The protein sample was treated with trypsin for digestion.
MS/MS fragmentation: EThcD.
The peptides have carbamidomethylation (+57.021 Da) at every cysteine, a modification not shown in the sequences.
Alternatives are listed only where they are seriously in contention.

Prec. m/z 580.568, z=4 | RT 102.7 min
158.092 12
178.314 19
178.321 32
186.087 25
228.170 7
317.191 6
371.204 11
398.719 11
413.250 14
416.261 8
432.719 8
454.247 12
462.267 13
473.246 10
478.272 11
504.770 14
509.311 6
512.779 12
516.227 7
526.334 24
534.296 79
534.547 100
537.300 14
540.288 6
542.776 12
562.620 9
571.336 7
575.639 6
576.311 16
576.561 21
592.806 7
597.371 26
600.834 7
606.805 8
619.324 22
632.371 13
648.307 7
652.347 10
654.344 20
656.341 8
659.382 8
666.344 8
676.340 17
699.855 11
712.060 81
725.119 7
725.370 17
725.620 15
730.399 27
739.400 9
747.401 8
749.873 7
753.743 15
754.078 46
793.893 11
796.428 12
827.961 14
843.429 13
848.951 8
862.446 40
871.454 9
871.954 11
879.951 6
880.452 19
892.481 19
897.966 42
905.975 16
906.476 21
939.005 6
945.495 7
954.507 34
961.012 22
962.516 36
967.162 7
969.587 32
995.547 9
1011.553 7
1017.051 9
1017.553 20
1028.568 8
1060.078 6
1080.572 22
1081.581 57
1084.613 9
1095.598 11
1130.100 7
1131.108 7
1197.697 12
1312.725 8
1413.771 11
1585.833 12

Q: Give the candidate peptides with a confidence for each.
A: NAPILAKPFDLDTLQEHIQR 99%

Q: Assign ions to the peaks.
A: a2 at 158.092, b2 at 186.087, c4 at 413.250, y3 at 416.261, z7(2+) at 454.247, z8(2+) at 504.770, b5 at 509.311, y8(2+) at 512.779, c5 at 526.334, b10(2+) at 534.296, z4 at 537.300, precursor-17(4+) at 576.311, precursor-17(4+) iso1 at 576.561, c6 at 597.371, z5 at 666.344, z11(2+) at 676.340, y18(3+) at 712.060, z19(3+) at 730.399, z12(2+) at 749.873, c15(2+) at 827.961, z14(2+) at 862.446, c16(2+) at 892.481, z15(2+) at 897.966, y15(2+) at 905.975, y7-17 at 906.476, z16(2+) at 954.507, c17(2+) at 961.012, y16(2+) at 962.516, c9 at 969.587, c18(2+) at 1017.553, c19(2+) at 1081.581, c10 at 1084.613, c11 at 1197.697, c12 at 1312.725, c13 at 1413.771

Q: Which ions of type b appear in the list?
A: b2, b5 and b10.

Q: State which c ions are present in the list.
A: c4, c5, c6, c9, c10, c11, c12, c13, c15, c16, c17, c18 and c19.

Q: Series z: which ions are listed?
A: z4, z5, z7, z8, z11, z12, z14, z15, z16 and z19.

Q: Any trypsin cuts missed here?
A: None.